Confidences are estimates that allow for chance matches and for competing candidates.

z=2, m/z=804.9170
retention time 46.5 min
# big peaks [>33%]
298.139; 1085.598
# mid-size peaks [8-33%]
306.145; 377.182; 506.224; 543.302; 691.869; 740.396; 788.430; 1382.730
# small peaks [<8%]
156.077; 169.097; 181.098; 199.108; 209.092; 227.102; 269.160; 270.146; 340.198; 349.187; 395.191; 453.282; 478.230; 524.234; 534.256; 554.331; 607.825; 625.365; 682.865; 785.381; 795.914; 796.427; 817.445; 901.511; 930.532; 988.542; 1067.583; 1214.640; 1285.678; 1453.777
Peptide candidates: {"EPPAEPSIYATLAIH": "99%"}
Mods: none
Chemical formula: C74H113N17O23
Theoretical neutral mass: 1607.8195 Da
Bond coverage: 14 of 14
Peak assignments: 156.077 -> y1, 269.160 -> y2, 340.198 -> y3, 453.282 -> y4, 554.331 -> y5, 625.365 -> y6, 788.430 -> y7, 901.511 -> y8, 988.542 -> y9, 1085.598 -> y10, 543.302 -> y10²⁺, 1214.640 -> y11, 607.825 -> y11²⁺, 1285.678 -> y12, 1382.730 -> y13, 691.869 -> y13²⁺, 740.396 -> y14²⁺, 227.102 -> b2, 395.191 -> b4, 524.234 -> b5, 1067.583 -> y10-H2O, 682.865 -> y13-H2O²⁺, 209.092 -> b2-H2O, 306.145 -> b3-H2O, 377.182 -> b4-H2O, 506.224 -> b5-H2O, 199.108 -> a2, 795.914 -> parent-H2O²⁺, 169.097 -> int. PA, 298.139 -> int. PAE

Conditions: Conditions of this sample: run type: standard. Method used for fragmentation: HCD. The peptides are synthetic standards.